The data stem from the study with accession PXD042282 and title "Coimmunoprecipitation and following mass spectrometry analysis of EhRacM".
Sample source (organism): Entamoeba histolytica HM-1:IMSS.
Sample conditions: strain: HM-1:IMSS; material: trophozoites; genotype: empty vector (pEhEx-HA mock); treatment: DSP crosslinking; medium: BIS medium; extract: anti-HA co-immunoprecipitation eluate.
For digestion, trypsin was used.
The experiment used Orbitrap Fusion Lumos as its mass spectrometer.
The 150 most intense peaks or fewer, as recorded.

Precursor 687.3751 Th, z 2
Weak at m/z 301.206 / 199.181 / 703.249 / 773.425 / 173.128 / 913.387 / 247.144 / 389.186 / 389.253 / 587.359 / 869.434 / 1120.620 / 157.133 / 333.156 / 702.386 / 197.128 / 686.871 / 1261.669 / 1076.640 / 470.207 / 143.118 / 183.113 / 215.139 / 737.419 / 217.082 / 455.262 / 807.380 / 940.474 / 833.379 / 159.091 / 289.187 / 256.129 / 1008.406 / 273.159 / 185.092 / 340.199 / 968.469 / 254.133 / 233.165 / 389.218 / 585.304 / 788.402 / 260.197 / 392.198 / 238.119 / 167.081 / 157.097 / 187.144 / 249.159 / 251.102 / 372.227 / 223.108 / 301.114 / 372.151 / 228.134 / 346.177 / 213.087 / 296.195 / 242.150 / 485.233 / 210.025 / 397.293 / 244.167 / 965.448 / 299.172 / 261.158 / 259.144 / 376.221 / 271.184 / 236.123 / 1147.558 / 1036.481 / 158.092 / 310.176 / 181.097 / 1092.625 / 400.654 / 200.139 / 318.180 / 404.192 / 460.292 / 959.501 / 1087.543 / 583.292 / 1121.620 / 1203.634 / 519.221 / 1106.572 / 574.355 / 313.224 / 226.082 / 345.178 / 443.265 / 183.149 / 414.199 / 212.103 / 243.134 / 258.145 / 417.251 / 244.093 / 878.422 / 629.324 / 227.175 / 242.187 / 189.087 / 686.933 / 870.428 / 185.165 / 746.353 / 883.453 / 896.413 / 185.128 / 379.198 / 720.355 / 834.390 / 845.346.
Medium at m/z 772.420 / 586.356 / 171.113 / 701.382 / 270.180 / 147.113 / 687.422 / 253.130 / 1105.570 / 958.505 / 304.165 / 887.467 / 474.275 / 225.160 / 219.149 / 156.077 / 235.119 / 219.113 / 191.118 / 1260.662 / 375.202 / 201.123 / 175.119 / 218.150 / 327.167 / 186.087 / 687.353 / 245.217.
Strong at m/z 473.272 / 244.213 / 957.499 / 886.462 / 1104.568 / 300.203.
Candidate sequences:
1) IGVFANADLPSAAK (0.99)
Modifications: none
Theoretical neutral mass: 1372.7351 Da
Mass error: +0.4 ppm
From protein: Pyruvate, phosphate dikinase (PPDK, P37213)
Species: Entamoeba histolytica
Order taken from the database: none
Ion assignments:
  147.113 y1+
  218.150 y2+
  289.187 y3+
  376.221 y4+
  473.272 y5+
  586.356 y6+
  701.382 y7+
  772.420 y8+
  886.462 y9+
  957.499 y10+
  1104.568 y11+
  1203.634 y12+
  1260.662 y13+
  171.113 b2+
  270.180 b3+
  417.251 b4+
  200.139 y2-H2O+
  201.123 y2-NH3+
  455.262 y5-H2O+
  869.434 y9-NH3+
  940.474 y10-NH3+
  1087.543 y11-NH3+
  585.304 b6-NH3+
  143.118 a2+
  242.187 a3+
  389.253 a4+
  157.097 int GV
  158.092 int AN-CO
  167.081 int PS-H2O
  185.092 int PS
  186.087 int AN
  191.118 int FA-CO
  219.113 int FA
  219.149 int VF-CO
  238.119 int PSA-H2O
  247.144 int VF
  256.129 int PSA
  301.114 int NAD
  304.165 int GVF
  318.180 int VFA
  327.167 int PSAA
  333.156 int FAN
  372.151 int ANAD
  375.202 int GVFA
  404.192 int FANA
  414.199 int NADL
  271.184 b3+ M+1
  474.275 y5+ M+1
  587.359 y6+ M+1
  702.386 y7+ M+1
  773.425 y8+ M+1
  887.467 y9+ M+1
  958.505 y10+ M+1
  959.501 y10+ M+2
  1105.570 y11+ M+1
  1106.572 y11+ M+2
  1261.669 y13+ M+1